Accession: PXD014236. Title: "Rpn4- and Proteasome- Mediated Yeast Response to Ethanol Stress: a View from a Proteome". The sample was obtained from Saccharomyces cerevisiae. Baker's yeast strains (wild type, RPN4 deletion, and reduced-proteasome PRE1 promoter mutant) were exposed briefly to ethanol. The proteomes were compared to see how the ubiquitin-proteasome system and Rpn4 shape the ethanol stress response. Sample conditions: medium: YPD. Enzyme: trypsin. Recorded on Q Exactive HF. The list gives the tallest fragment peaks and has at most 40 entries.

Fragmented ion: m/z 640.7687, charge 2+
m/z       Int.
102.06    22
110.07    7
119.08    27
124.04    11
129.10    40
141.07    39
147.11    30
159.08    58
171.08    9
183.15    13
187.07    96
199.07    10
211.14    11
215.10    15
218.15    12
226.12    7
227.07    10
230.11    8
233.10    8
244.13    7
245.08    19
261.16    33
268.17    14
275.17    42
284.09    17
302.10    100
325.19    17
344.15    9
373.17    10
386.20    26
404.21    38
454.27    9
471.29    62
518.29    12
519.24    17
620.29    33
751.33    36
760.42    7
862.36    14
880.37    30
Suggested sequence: GEDVEMTDEGAK - 0.99
Molecular formula: C50H81N13O24S | Theoretical neutral mass: 1279.5238 Da | Error: -0.8 ppm | Matched intensity: 68% | Bond coverage: 10 of 11 | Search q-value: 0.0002 | Stretches of unproven order: G1-E2
Annotated peaks:
ion	m/z
imm. E	102.06
y1-H2O	129.10
y1	147.11
a2	159.08
b2	187.07
internal-DV	215.10
y2	218.15
internal-ED-H2O	227.07
internal-MT	233.10
internal-ED	245.08
y3	275.17
b3-H2O	284.09
b3	302.10
internal-EDV	344.15
y4-H2O	386.20
y4	404.21
y5	519.24
y6	620.29
y7	751.33
y8-H2O	862.36
y8	880.37